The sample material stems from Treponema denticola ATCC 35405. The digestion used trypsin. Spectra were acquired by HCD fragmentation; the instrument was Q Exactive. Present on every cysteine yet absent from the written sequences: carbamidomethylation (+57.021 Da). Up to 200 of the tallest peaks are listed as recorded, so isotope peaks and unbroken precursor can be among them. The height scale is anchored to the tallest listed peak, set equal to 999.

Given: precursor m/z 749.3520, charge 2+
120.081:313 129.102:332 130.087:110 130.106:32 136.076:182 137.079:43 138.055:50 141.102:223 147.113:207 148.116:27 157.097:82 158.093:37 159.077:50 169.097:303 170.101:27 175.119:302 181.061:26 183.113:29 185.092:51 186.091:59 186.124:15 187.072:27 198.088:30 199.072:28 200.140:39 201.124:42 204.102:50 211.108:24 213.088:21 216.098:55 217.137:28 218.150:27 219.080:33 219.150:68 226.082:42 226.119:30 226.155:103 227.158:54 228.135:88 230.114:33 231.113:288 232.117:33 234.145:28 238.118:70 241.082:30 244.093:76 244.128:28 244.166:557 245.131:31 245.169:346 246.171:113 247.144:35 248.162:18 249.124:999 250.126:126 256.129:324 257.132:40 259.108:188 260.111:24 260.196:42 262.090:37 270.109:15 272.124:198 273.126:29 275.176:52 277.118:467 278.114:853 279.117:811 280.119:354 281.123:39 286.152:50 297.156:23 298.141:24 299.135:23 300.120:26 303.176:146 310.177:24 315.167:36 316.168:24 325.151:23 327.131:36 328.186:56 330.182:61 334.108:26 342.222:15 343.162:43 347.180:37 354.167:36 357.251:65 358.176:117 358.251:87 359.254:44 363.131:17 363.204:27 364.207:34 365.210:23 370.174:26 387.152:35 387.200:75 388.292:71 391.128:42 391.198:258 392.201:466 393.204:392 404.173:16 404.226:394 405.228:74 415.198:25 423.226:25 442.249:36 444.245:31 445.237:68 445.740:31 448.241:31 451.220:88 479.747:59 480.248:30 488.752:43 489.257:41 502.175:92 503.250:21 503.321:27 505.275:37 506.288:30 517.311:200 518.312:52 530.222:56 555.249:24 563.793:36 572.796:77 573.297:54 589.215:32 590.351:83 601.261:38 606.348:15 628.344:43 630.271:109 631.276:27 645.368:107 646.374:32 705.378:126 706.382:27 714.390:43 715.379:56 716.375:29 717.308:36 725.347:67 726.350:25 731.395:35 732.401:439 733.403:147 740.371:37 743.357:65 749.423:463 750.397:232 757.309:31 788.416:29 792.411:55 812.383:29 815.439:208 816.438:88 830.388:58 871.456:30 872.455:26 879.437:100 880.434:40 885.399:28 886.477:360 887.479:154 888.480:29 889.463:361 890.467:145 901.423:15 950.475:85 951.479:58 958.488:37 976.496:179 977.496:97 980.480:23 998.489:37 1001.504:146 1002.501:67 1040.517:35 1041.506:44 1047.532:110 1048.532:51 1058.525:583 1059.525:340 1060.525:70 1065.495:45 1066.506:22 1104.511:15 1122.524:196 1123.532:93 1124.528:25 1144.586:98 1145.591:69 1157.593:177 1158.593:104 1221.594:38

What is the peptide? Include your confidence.
1. EFVGDAM(+15.99)SQITQR 0.99

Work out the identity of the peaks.
a2+ = 249.124; y10-CH4SO+ = 1058.525; b2+ = 277.118; y6+ = 732.401; y3+ = 404.226; y8-CH4SO+ = 886.477; y10-CH4SO+ 13C = 1059.525; F immonium = 120.081; y1+ = 175.119; y7-CH4SO+ = 815.439; y4+ = 517.311; internal VGD = 272.124; y10+ = 1122.524; b2-H2O+ = 259.108; y11-CH4SO+ = 1157.593; y8-CH4SO+ 13C = 887.479; y6+ 13C = 733.403; y9-CH4SO+ = 1001.504; y2+ = 303.176; a2+ 13C = 250.126; b3-H2O+ = 358.176; y5+ = 645.368; y11-CH4SO+ 13C = 1158.593; y7+ = 879.437; y10+ 13C = 1123.532; y7-CH4SO+ 13C = 816.438; y8+ = 950.475; internal GDA = 244.093; y3-NH3+ = 387.200; y3+ 13C = 405.228; y10-CH4SO+ 13C2 = 1060.525; y9-CH4SO+ 13C = 1002.501; y8+ 13C = 951.479; b5-H2O+ = 530.222; y6-NH3+ = 715.379; y4+ 13C = 518.312; y2-NH3+ = 286.152; y9+ = 1065.495; internal VGDA = 343.162; y5-NH3+ = 628.344; y6-H2O+ = 714.390; internal GDAM(+15.99) = 391.128; y7+ 13C = 880.434; b6-H2O+ = 601.261; y11+ = 1221.594; y1-NH3+ = 158.093; y5+ 13C = 646.374; internal VGD 13C = 273.126; y8-CH4SO+ 13C2 = 888.480; internal DAM(+15.99) = 334.108; y10+ 13C2 = 1124.528; b4-H2O+ = 415.198; b2-H2O+ 13C = 260.111; y9+ 13C = 1066.506; y10-H2O+ = 1104.511

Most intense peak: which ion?
m/z 249.124 = a2+; the first 2 residues (EF), charge 1+, minus CO.